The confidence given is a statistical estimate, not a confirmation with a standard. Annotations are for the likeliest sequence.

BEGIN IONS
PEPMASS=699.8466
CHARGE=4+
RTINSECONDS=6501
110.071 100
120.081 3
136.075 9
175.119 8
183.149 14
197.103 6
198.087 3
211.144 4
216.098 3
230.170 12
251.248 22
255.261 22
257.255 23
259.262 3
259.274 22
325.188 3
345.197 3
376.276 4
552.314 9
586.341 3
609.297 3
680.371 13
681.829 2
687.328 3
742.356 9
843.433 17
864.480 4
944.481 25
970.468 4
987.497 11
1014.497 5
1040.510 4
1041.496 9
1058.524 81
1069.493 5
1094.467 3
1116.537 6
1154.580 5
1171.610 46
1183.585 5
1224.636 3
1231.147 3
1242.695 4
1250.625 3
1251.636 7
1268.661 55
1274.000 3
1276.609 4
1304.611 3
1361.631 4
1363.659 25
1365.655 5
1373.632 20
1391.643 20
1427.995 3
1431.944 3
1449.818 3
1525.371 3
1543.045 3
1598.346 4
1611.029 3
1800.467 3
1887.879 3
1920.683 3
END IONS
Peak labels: y1 = 175.12; y4 = 552.31; y5 = 680.37; y6 = 843.43; y7 = 944.48; y8 = 1058.52; y9 = 1171.61; y10 = 1268.66; b1 = 345.20; b6 = 987.50; b7 = 1116.54; b8^2+ = 609.30; b9 = 1304.61; b10 = 1391.64; y8-H2O = 1040.51; y8-NH3 = 1041.50; y9-NH3 = 1154.58; y10-NH3 = 1251.64; b4-NH3 = 742.36; b6-NH3 = 970.47; b10-H2O = 1373.63; b10-H2O^2+ = 687.33; a10 = 1363.66; int. PL-CO = 183.15; int. NT-H2O = 198.09; int. PL = 211.14; int. NT = 216.10; int. PLN = 325.19; imm H = 110.07; imm Y = 136.08; tag ion = 230.17
Plausible peptides: {"(+229.16)-DREELDETSSHPLNTYQYLTR": 0.99}
Modified residues: a TMT 6/10/11-plex tag on the N-terminus | Elemental formula: C117[13C]4H187N32[15N]O43 | Explained intensity: 74% | Cleavages seen: 14 of 20 | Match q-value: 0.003 | From protein: Collagen, type VI, alpha (MGAL_10B022863, A0A8B6H779) | Order not shown by the fragments: R2-D6, Y18-T20

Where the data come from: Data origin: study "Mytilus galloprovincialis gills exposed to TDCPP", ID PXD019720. Species of origin: Mytilus galloprovincialis. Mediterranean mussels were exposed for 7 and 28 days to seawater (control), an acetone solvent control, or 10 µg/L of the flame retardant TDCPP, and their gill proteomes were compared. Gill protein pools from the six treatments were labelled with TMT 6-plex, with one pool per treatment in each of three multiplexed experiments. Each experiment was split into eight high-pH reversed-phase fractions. Conditions of this sample: run type: fraction series; material: gills; mixed conditions: control, solvent control (acetone) and TDCPP 10 µg/L at 7 and 28 days; extract: high pH reversed-phase peptide fraction; fraction: fraction 4. The protease here was trypsin. Instrument of acquisition: LTQ Orbitrap Elite.